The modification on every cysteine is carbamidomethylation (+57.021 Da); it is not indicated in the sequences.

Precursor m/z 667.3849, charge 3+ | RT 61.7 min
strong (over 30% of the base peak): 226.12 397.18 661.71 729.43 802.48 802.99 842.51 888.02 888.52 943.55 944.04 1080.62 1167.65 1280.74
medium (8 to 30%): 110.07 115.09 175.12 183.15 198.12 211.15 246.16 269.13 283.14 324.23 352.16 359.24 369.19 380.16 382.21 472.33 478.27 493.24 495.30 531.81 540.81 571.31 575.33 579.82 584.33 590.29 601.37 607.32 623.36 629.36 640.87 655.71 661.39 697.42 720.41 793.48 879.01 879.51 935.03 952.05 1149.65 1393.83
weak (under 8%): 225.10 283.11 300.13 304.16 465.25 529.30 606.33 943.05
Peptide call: PQGNPLLLSHTLQELLAR
Chance of being right: 0.99
Close rivals: nothing close
Mods: none
Calculated mass: 1999.1215 Da
Explained intensity: 88%
Backbone bonds with an ion: 16 of 17
Source protein: Sorting nexin-8 (SNX8, Q9Y5X2)
Position in protein: 57-74
Fragment matches: {"110.07": "imm. H", "175.12": "y1", "183.15": "PL-CO internal", "198.12": "a2", "211.15": "PL internal", "225.10": "SH internal", "226.12": "b2", "246.16": "y2", "269.13": "GNP internal", "283.14": "b3", "300.13": "QGN internal", "324.23": "PLL internal", "359.24": "y3", "369.19": "a4", "380.16": "b4-NH3", "382.21": "GNPL internal", "397.18": "b4", "472.33": "y4", "529.30": "b10²⁺", "531.81": "y9-H2O²⁺", "540.81": "y9²⁺", "571.31": "b11-NH3²⁺", "575.33": "y10-H2O²⁺", "579.82": "b11²⁺", "584.33": "y10²⁺", "590.29": "b6-NH3", "601.37": "y5", "607.32": "b6", "640.87": "y11²⁺", "661.39": "precursor-H2O³⁺", "661.71": "precursor-NH3³⁺", "697.42": "y12²⁺", "720.41": "b7", "729.43": "y6", "793.48": "y14-H2O²⁺", "802.48": "y14²⁺", "802.99": "y14²⁺ iso1", "842.51": "y7", "879.01": "y16-H2O²⁺", "879.51": "y16-NH3²⁺", "888.02": "y16²⁺", "888.52": "y16²⁺ iso1", "943.05": "y17-H2O²⁺", "943.55": "y8", "952.05": "y17²⁺", "1080.62": "y9", "1149.65": "y10-H2O", "1167.65": "y10", "1280.74": "y11", "1393.83": "y12"}

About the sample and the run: Sampled organism(s): Homo sapiens. The technique used to fragment the peptides was HCD.